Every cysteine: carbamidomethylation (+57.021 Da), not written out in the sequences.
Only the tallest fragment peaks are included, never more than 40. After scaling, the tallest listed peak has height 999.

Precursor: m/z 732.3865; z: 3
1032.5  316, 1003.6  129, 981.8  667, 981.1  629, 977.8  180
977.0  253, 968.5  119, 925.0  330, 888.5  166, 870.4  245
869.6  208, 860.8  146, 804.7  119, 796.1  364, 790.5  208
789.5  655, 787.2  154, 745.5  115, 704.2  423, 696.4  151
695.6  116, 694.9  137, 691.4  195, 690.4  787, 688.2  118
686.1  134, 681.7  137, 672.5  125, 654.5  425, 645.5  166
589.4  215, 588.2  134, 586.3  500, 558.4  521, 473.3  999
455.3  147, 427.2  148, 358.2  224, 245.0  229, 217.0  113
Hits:
1) LENTFGTSKDVDVVTKILTD - 90%
Elemental formula: C96H159N23O35; Monoisotopic mass: 2194.1369 Da; Mass error: +0.4 ppm; Matched intensity: 48%; Cleavages seen: 10 of 19; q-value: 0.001; From protein: SDO1-like protein C21C3.19 (SPBC21C3.19, Q9P7K6); Protein positions: 71-90; Neutral mass: 2194.138 Da; Specificity: one end was not made by the enzyme; Residues whose order the peaks leave open: L1-E2, N3-T4, G6-V11, K16-L18
Peak labels: 217.0: y2-H2O; 589.4: y5; 654.5: b12 2+ or b18 3+; 672.5: y6-H2O; 688.2: b19 3+; 690.4: y6; 691.4: y6 iso1; 694.9: y19 3+ or b13-H2O 2+; 704.2: b13 2+; 789.5: y7; 790.5: y7 iso1; 796.1: y15 2+; 869.6: y16 2+; 870.4: y8-H2O; 888.5: y8; 977.0: y18 2+; 981.1: b18 2+; 1003.6: y9

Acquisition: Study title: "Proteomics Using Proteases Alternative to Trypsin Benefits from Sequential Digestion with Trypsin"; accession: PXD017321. Sampled organism(s): Schizosaccharomyces pombe OY26. Recorded for this sample: strain: oy26; material: whole cell lysate; extract: in-gel digest with GluC. Peptides were produced with Glu-C as the protease. Note that the data were acquired on LTQ Orbitrap Elite with CID fragmentation. Fragment tolerance: 0.5 m/z.